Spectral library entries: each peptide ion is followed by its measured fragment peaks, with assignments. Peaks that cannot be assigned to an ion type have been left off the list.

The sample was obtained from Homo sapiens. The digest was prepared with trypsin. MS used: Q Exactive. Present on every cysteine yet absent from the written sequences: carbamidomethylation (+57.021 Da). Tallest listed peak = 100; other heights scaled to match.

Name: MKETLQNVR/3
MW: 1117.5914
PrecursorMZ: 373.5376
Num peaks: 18
158.092 9 y1-NH3
175.118 64 y1
240.133 15 int KE-H2O
257.160 7 y2-NH3
258.143 23 int KE
260.141 13 b2
274.186 28 y2
371.203 13 y3-NH3
388.229 100 y3
485.769 10 y8-NH3 2+
490.231 24 b4
494.282 16 y8 2+
498.277 11 y4-H2O
499.261 89 y4-NH3
516.288 94 y4
629.371 7 y5
730.422 12 y6
859.454 12 y7
Confidence in the match: high

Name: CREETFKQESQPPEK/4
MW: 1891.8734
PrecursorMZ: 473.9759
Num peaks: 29
147.112 17 y1
159.076 18 b2 2+
187.107 11 y3 2+
189.087 27 int ES-CO
195.113 12 int PP
199.108 12 int PE-CO
217.081 24 int ES
226.118 9 int QP
227.102 13 int PE
235.634 17 y4 2+
258.109 8 int QE
258.144 8 y2-H2O
276.154 7 y2
300.113 6 b2-NH3
338.639 7 b5 2+
373.208 55 y3
470.260 100 y4
531.242 22 b8-H2O 2+
540.250 12 b8 2+
575.222 25 b4
581.293 13 y5-NH3
596.258 6 b9-NH3 2+
604.772 19 b9 2+
639.285 12 b10-H2O 2+
648.293 13 b10 2+
676.271 16 b5
795.342 7 a6
823.337 31 b6
951.433 18 b7
Confidence in the match: high

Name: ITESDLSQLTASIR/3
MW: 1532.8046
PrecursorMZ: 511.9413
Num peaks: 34
173.128 6 int LS-CO
175.118 21 y1
187.143 17 a2
197.128 11 b2-H2O
198.086 5 int SQ-H2O
201.123 9 int LS
203.102 5 int TE-CO
215.138 14 b2
216.097 10 int SQ
231.097 10 int TE
271.175 5 y2-NH3
288.201 5 y2
298.138 5 int SDL-H2O
314.097 7 int ESD-H2O
316.147 5 int SDL
326.170 7 b3-H2O
332.108 8 int ESD
375.234 22 y3
385.728 6 y7-H2O 2+
433.156 9 int TESD
446.271 46 y4
528.228 13 b5-H2O
546.239 21 b5
547.318 100 y5
641.310 7 b6-H2O
642.392 7 y6-H2O
659.321 8 b6
660.403 47 y6
728.347 5 b7-H2O
771.436 10 y7-NH3
788.458 13 y7
856.406 5 b8-H2O
874.411 6 b8
875.498 13 y8
Confidence in the match: high

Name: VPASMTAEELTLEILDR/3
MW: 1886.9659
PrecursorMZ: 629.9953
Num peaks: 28
169.097 8 int PA
169.133 13 a2
175.119 53 y1
197.129 23 b2
201.123 11 int LD-CO
229.118 9 int LD
241.081 7 int EE-H2O
243.134 18 int EL
256.128 6 int PAS
259.092 8 int EE
273.120 6 y2-NH3
290.146 17 y2
386.205 7 y3-NH3
387.170 7 int PASM
403.230 34 y3
516.314 69 y4
559.256 8 int PASMTA
627.348 11 y5-H2O
645.353 100 y5
658.323 15 b7
758.443 56 y6
787.364 19 b8
859.490 54 y7
898.406 10 b9-H2O
916.409 40 b9
1029.487 10 b10
1112.519 19 b11-H2O
1212.653 8 y10-H2O
Confidence in the match: high